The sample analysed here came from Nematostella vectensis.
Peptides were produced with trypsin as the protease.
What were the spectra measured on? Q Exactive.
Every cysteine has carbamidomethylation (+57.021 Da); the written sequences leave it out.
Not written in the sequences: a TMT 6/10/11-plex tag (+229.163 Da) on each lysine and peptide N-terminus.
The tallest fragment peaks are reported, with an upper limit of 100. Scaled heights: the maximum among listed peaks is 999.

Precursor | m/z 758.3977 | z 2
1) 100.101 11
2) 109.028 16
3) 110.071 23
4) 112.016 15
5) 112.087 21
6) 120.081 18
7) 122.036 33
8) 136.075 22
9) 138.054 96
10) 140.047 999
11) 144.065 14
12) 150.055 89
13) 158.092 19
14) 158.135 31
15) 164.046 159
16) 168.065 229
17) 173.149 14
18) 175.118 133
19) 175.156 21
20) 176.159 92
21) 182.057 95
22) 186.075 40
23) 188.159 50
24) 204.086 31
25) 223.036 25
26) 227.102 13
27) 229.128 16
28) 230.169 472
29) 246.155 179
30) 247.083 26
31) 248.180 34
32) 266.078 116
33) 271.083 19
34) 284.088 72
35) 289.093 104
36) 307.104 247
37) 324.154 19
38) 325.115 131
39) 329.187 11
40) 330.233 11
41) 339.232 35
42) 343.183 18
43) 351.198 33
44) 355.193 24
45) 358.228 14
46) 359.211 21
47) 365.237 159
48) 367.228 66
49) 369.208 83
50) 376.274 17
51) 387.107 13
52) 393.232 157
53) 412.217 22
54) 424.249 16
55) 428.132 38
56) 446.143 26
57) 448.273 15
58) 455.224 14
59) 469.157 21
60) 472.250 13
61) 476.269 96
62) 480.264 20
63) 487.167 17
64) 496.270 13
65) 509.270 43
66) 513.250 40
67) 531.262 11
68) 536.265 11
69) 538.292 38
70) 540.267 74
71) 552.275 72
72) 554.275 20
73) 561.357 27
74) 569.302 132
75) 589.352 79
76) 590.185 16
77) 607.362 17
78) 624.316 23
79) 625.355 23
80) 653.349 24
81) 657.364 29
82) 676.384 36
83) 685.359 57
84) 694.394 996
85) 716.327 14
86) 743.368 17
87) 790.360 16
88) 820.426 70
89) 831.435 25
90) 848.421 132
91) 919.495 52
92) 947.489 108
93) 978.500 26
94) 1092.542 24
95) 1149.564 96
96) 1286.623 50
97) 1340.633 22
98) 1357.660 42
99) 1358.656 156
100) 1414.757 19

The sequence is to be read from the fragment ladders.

In neutral form, the 2+ precursor at m/z 758.3977 has a mass of 1514.781 Da.

Take water plus a proton (19.018) as the start and read the y series from the C-terminus:
y1 175.118: +156.100 = R
y2 246.155: +71.037 = A
y4 472.250: +226.095 = tentatively E + P, order unknown
y5 569.302: +97.052 = P
y7 831.435: +262.133 = tentatively V + Y, order unknown
y8 978.500: +147.065 = F
y9 1092.542: +114.042 = N
y10 1149.564: +57.022 = G
Subtracting the last y ion from MH+: 366.22 = H with the terminal +229.16

The b ions, taken from the N-terminus, build up from a proton (1.007):
b1 367.228: +366.221 = H with the terminal +229.16
b2 424.249: +57.021 = G
b3 538.292: +114.043 = N
b4 685.359: +147.067 = F
b5 848.421: +163.062 = Y
b6 947.489: +99.068 = V

These steps get as far as HGNFYVP<gap 226.095>AR, leaving the gaps open.

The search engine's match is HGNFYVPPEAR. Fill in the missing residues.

The gap of 226.095 is PE, calculated 226.095.
The peptide's calculated mass is 1514.783 Da.

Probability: 99%
Annotated peaks: 110.071 H immonium; 112.087 R-NH3 immonium; 120.081 F immonium; 136.075 Y immonium; 158.092 y1-NH3; 175.118 y1; 229.128 y2-NH3; 230.169 cleaved tag; 246.155 y2; 339.232 a1; 367.228 b1; 424.249 b2; 455.224 y4-NH3; 472.250 y4; 538.292 b3; 552.275 y5-NH3; 569.302 y5; 657.364 a4; 685.359 b4; 820.426 a5; 831.435 y7; 848.421 b5; 919.495 a6; 947.489 b6; 978.500 y8; 1092.542 y9; 1149.564 y10